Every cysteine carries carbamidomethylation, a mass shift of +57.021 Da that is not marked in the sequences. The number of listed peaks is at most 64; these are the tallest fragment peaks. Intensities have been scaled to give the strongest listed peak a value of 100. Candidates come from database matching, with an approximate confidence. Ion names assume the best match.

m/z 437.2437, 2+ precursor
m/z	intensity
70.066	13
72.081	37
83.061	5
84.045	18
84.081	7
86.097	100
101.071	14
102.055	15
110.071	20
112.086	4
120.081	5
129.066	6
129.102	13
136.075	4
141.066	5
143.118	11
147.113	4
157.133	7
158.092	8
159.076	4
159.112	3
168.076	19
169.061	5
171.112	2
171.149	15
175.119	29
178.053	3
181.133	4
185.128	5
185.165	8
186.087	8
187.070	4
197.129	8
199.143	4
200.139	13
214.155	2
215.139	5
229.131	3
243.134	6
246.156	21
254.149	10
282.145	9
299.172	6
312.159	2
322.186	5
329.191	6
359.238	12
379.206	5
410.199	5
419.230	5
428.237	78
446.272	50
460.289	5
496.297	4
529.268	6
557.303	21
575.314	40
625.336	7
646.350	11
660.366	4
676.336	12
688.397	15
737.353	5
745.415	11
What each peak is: imm L/I 86.10, precursor-18^2 428.24, y4 446.27, y5 575.31, y1 175.12, y5-18 557.30, y2 246.16, b2-18 168.08, imm E-18 84.05, imm E 102.06, y6 688.40, a1 101.07, y3 359.24, y7 745.42, int. GL-28 143.12, b3-17 282.15, b2 186.09, a2 158.09, int. LA-28 157.13, int. LE 243.13, b3 299.17, b2-17 169.06, b4-18 410.20, int. LE-28 215.14, int. LA 185.13, imm R-17 112.09, y2-17 229.13, int. GL 171.11
Best hit: QGLESLAR [99%]
Mods: none
Molecular formula: C36H64N12O13
Error: +1.4 ppm
Matched intensity: 66%
Protein: Glutamine-dependent NAD(+) synthetase (nadE, A0A9R0NS99)
Precursor neutral mass: 872.473 Da
Stretches of unproven order: none

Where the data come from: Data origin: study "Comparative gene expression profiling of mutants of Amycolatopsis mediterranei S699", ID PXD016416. The sample comes from Amycolatopsis mediterranei S699. The sample: material: cells. Digestion protease: trypsin. Spectra were acquired on Q Exactive.